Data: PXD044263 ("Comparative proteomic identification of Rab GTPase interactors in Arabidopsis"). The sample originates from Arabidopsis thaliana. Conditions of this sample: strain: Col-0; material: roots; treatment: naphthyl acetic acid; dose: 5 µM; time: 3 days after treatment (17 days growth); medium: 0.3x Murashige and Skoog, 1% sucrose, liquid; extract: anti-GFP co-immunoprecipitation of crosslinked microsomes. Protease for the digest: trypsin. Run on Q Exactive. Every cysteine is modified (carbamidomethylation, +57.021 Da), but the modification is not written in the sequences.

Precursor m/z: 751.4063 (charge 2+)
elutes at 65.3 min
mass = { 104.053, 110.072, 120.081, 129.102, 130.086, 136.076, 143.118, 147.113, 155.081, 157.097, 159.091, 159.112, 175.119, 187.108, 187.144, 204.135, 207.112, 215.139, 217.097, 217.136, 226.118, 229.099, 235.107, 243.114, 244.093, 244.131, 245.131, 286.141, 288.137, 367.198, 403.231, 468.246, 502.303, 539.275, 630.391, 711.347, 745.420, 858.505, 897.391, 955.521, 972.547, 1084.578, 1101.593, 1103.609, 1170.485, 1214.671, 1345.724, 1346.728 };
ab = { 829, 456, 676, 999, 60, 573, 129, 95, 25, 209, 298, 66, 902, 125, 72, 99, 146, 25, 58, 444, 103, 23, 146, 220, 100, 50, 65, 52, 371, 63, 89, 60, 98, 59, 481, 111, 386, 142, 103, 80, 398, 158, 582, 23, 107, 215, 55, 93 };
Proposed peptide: GVMIENIDKVLDR
Conf.: confident, 99%
Lower-ranked matches: none
Mods: none; Formula: C64H112N18O21S; Precursor mass error: +0.7 ppm; Share of listed intensity explained: 62%; Bond coverage: 10 of 12; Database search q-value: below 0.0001; Protein: Vesicle-associated membrane protein 711 (VAMP711, O49377); Organism: Arabidopsis thaliana
Peak annotations: y1 175.119; y3 403.231; y4 502.303; y5 630.391; y6 745.420; y7 858.505; y8 972.547; y9 1101.593; y10 1214.671; y11 1345.724; b2 157.097; b3 288.137; y8-NH3 955.521; y9-NH3 1084.578; a2 129.102; int. MI-CO 217.136; int. EN 244.093; int. DK 244.131; int. MI 245.131; immonium M 104.053
Another precursor seems to contribute: FSVSGEGEGDATYGK, charge 2, m/z 752.33; its peaks: y1 147.113; y2 204.135; b2 235.107; y3 367.198; y4 468.246; y9 897.391; y12 1170.485